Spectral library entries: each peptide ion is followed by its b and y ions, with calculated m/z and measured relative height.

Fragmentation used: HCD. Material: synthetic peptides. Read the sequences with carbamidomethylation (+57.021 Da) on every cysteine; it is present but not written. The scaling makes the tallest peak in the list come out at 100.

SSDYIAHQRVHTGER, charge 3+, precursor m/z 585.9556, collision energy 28
MZ 175.071, i 11, annotation b2
MZ 175.119, i 5, annotation y1
MZ 290.098, i 18, annotation b3
MZ 427.733, i 7, annotation y7^2
MZ 453.162, i 13, annotation b4
MZ 462.231, i 4, annotation y4
MZ 491.762, i 14, annotation y8^2
MZ 529.754, i 4, annotation b9^2
MZ 560.292, i 37, annotation y9^2
MZ 566.246, i 6, annotation b5
MZ 595.810, i 100, annotation y10^2
MZ 599.290, i 6, annotation y5
MZ 647.818, i 3, annotation b11^2
MZ 652.353, i 50, annotation y11^2
MZ 698.342, i 4, annotation b12^2
MZ 698.358, i 4, annotation y6
MZ 733.884, i 25, annotation y12^2
MZ 774.342, i 3, annotation b7
MZ 791.398, i 61, annotation y13^2
MZ 834.914, i 7, annotation y14^2

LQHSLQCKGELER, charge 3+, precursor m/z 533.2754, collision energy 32
MZ 175.119, i 10, annotation y1
MZ 242.150, i 14, annotation b2
MZ 290.166, i 1, annotation b5^2
MZ 302.158, i 1, annotation y5^2
MZ 304.162, i 2, annotation y2
MZ 366.206, i 3, annotation y6^2
MZ 379.209, i 8, annotation b3
MZ 417.246, i 8, annotation y3
MZ 446.221, i 6, annotation y7^2
MZ 466.241, i 8, annotation b4
MZ 510.251, i 5, annotation y8^2
MZ 526.769, i 1, annotation b9^2
MZ 546.288, i 6, annotation y4
MZ 566.793, i 7, annotation y9^2
MZ 579.325, i 2, annotation b5
MZ 591.290, i 2, annotation b10^2
MZ 603.310, i 50, annotation y5
MZ 610.309, i 39, annotation y10^2
MZ 678.838, i 100, annotation y11^2
MZ 707.383, i 4, annotation b6
MZ 731.405, i 12, annotation y6
MZ 867.414, i 4, annotation b7
MZ 891.435, i 14, annotation y7
MZ 1019.494, i 7, annotation y8
MZ 1132.578, i 9, annotation y9
MZ 1219.610, i 7, annotation y10

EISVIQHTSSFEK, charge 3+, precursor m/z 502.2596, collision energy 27
MZ 147.113, i 4, annotation y1
MZ 243.134, i 4, annotation b2
MZ 276.155, i 1, annotation y2
MZ 330.166, i 1, annotation b3
MZ 418.201, i 14, annotation y7^2
MZ 423.224, i 1, annotation y3
MZ 429.234, i 1, annotation b4
MZ 482.230, i 10, annotation y8^2
MZ 510.256, i 2, annotation y4
MZ 538.772, i 100, annotation y9^2
MZ 588.306, i 18, annotation y10^2
MZ 597.288, i 4, annotation y5
MZ 631.822, i 86, annotation y11^2
MZ 688.364, i 2, annotation y12^2
MZ 698.336, i 9, annotation y6
MZ 835.394, i 20, annotation y7
MZ 963.453, i 4, annotation y8
MZ 1076.537, i 2, annotation y9

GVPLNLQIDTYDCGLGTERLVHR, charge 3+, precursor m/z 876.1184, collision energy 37
MZ 157.097, i 14, annotation b2
MZ 175.119, i 79, annotation y1
MZ 254.150, i 21, annotation b3
MZ 649.343, i 100, annotation y11^2
MZ 706.857, i 13, annotation y12^2
MZ 788.388, i 15, annotation y13^2
MZ 838.912, i 75, annotation y14^2
MZ 896.426, i 48, annotation y15^2
MZ 952.968, i 34, annotation y16^2
MZ 1016.997, i 33, annotation y17^2
MZ 1073.539, i 31, annotation y18^2
MZ 1130.561, i 37, annotation y19^2
MZ 1187.103, i 18, annotation y20^2

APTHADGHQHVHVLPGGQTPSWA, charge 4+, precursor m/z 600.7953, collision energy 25
MZ 276.134, i 40, annotation y2
MZ 363.166, i 2, annotation y3
MZ 407.204, i 2, annotation b4
MZ 430.203, i 2, annotation b12^3
MZ 460.219, i 28, annotation y4
MZ 463.225, i 13, annotation b13^3
MZ 500.920, i 23, annotation b14^3
MZ 526.736, i 2, annotation b10^2
MZ 561.267, i 4, annotation y5
MZ 571.285, i 5, annotation b17^3
MZ 576.271, i 2, annotation b11^2
MZ 593.268, i 5, annotation b6
MZ 613.971, i 46, annotation b18^3
MZ 641.647, i 53, annotation y18^3
MZ 644.800, i 18, annotation b12^2
MZ 647.654, i 100, annotation b19^3
MZ 665.326, i 6, annotation y19^3
MZ 680.005, i 8, annotation b20^3
MZ 694.334, i 37, annotation b13^2
MZ 709.016, i 24, annotation b21^3
MZ 743.383, i 2, annotation y14^2
MZ 750.876, i 86, annotation b14^2
MZ 827.914, i 6, annotation b16^2
MZ 856.424, i 14, annotation b17^2
MZ 900.421, i 6, annotation y9
MZ 920.453, i 66, annotation b18^2
MZ 961.966, i 39, annotation y18^2
MZ 970.977, i 51, annotation b19^2
MZ 1063.020, i 2, annotation b21^2
MZ 1500.745, i 2, annotation b14

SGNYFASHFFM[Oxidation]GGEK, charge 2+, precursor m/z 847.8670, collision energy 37
MZ 145.061, i 25, annotation b2
MZ 147.113, i 22, annotation y1
MZ 259.104, i 100, annotation b3
MZ 276.155, i 5, annotation y2
MZ 333.177, i 11, annotation y3
MZ 390.198, i 34, annotation y4
MZ 422.167, i 27, annotation b4
MZ 484.718, i 7, annotation y8^2
MZ 528.234, i 3, annotation y9^2
MZ 537.234, i 14, annotation y5
MZ 563.753, i 3, annotation y10^2
MZ 569.235, i 7, annotation b5
MZ 684.302, i 20, annotation y6
MZ 831.371, i 20, annotation y7
MZ 864.363, i 10, annotation b8
MZ 968.429, i 8, annotation y8
MZ 1011.432, i 10, annotation b9
MZ 1055.462, i 14, annotation y9
MZ 1126.499, i 12, annotation y10
MZ 1158.500, i 4, annotation b10
MZ 1273.567, i 8, annotation y11

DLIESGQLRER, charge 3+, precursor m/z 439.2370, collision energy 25
MZ 175.119, i 3, annotation y1
MZ 229.118, i 14, annotation b2
MZ 304.162, i 1, annotation y2
MZ 342.202, i 2, annotation b3
MZ 379.717, i 2, annotation y6^2
MZ 423.233, i 22, annotation y7^2
MZ 487.754, i 68, annotation y8^2
MZ 544.296, i 100, annotation y9^2